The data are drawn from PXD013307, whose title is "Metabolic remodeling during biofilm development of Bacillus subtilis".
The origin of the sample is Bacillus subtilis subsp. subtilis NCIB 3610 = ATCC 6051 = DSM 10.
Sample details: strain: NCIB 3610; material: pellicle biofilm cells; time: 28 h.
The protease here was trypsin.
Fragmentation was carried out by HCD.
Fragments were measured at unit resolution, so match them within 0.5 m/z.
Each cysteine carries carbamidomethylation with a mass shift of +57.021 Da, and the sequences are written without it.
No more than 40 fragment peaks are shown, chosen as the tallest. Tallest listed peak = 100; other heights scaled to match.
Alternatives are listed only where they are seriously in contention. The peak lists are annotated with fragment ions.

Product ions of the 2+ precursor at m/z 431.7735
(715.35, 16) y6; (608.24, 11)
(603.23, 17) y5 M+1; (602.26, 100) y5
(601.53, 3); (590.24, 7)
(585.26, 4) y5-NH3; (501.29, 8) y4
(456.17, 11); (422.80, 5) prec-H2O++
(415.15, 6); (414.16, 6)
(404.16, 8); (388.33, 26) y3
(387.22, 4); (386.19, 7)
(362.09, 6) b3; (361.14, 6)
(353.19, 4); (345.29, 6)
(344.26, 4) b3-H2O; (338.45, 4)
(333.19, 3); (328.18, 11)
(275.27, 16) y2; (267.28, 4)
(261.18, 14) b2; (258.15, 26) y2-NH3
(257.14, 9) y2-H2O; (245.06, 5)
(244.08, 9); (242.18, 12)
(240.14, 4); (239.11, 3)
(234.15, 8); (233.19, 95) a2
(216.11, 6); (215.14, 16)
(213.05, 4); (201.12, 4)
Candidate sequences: {"FITLLQK": "high"}
Chemical formula: C42H71N9O10
Calculated monoisotopic mass: 861.5324 Da
Precursor mass error: +0.1 ppm
Explained intensity: 67%
Backbone bonds with an ion: 5 of 6
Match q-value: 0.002
From protein: UPF0178 protein YqxD (yqxD, P17868)
Organism: Bacillus subtilis
Neutral mass: 861.532 Da
Order not fixed by the main ion series: Q6-K7